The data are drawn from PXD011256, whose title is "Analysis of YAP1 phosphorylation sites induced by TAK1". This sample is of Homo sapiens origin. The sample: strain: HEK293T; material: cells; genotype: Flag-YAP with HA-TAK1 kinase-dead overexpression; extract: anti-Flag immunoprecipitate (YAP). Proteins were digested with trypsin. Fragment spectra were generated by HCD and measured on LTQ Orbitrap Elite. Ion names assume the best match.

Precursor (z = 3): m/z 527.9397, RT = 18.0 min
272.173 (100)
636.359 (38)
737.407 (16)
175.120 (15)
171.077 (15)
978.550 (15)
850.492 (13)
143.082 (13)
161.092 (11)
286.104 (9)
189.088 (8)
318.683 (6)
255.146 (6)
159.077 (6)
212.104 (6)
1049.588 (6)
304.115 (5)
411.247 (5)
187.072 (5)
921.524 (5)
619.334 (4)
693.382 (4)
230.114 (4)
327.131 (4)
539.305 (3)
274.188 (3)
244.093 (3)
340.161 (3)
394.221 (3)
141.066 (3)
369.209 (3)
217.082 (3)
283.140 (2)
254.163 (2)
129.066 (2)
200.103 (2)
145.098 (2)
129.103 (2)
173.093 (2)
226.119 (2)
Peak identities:
y1+: 175.120
y2+: 274.188
y3+: 411.247
y4+: 539.305
y5+: 636.359
y5++: 318.683
y6+: 737.407
y6++: 369.209
y7+: 850.492
y8+: 921.524
y9+: 978.550
y10+: 1049.588
b2+: 189.088
b3+: 304.115
y3-NH3+: 394.221
y5-NH3+: 619.334
b2-H2O+: 171.077
b3-H2O+: 286.104
a2+: 161.092
internal AG: 129.066
internal GT-H2O: 141.066
internal TA-CO: 145.098
internal GT: 159.077
internal TA: 173.093
internal DA: 187.072
internal AGA: 200.103
internal AGT-H2O: 212.104
internal TD: 217.082
internal PQ: 226.119
internal AGT: 230.114
internal DAG: 244.093
Likeliest peptide: STDAGTAGALTPQHVR
Confidence: 0.99
Runners-up: none
Mods: none | Chemical formula: C65H108N22O24 | Calculated mass: 1580.7907 Da | Precursor error: +4.2 ppm | Backbone bonds with an ion: 12 of 15 | Protein's organism: Homo sapiens | Cleavage: one end was not made by the enzyme